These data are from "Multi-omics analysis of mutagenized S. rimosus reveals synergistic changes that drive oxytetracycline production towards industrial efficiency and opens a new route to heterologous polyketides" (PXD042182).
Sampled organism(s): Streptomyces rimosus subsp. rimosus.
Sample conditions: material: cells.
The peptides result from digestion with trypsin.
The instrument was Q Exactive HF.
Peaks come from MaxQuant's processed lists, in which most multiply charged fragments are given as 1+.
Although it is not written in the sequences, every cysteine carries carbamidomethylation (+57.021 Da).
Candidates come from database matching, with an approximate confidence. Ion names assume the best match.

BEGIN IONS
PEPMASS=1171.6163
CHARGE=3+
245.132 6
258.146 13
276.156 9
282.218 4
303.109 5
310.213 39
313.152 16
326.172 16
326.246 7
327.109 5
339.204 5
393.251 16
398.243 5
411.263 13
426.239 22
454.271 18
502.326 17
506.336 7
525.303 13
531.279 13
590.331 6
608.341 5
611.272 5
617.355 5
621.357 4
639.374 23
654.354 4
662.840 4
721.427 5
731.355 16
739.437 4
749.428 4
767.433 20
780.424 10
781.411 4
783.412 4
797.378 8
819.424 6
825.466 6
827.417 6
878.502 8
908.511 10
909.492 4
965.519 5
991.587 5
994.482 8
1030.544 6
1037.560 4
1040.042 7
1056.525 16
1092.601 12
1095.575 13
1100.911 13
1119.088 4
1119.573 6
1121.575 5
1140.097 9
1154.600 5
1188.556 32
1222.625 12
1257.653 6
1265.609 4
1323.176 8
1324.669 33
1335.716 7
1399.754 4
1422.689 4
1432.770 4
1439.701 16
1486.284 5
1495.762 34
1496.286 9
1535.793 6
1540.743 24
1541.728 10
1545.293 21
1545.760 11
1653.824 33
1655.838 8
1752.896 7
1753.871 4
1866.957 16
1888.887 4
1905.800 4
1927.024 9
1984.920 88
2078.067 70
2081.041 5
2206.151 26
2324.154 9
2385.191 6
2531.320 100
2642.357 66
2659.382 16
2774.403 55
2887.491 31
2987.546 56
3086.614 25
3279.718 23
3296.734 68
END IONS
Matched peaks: 276.156 [y2]; 502.326 [y4]; 617.355 [y5]; 780.424 [y6]; 908.511 [y7]; 1037.560 [y8]; 1324.669 [y11]; 662.840 [y11²⁺]; 1439.701 [y12]; 1540.743 [y13]; 1653.824 [y14]; 827.417 [y14²⁺]; 1752.896 [y15]; 2078.067 [y18]; 2206.151 [y19]; 2531.320 [y22]; 2659.382 [y23]; 2774.403 [y24]; 2887.491 [y25]; 313.152 [b3]; 426.239 [b4]; 525.303 [b5]; 739.437 [b7]; 258.146 [y2-H2O]; 1257.653 [y22-NH3²⁺]; 2642.357 [y23-NH3]; 1535.793 [y27-NH3²⁺]; 3279.718 [y29-H2O]; 608.341 [b6-H2O]; 721.427 [b7-H2O]; 398.243 [a4]; 310.213 [PIV internal]; 326.172 [PVE internal]; 326.246 [LVL internal]; 339.204 [QPI internal]; 411.263 [PIVT internal]; 454.271 [PVEK internal]; 639.374 [PIVTLD internal]
Peptide candidates:
- SQPIVTLDQPVEKPDLVLTDTEGEKYDLIEK	0.99
Calculated monoisotopic mass: 3511.8185 Da; Precursor error: +2.4 ppm; Intensity explained: 51%; Backbone bonds with an ion: 20 of 30; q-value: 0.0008; Protein's organism: Streptomyces rimosus; Measured neutral mass: 3511.827 Da; Residues whose order the peaks leave open: S1-P3, P10-E12, P14-L16, T21-G23, E30-K31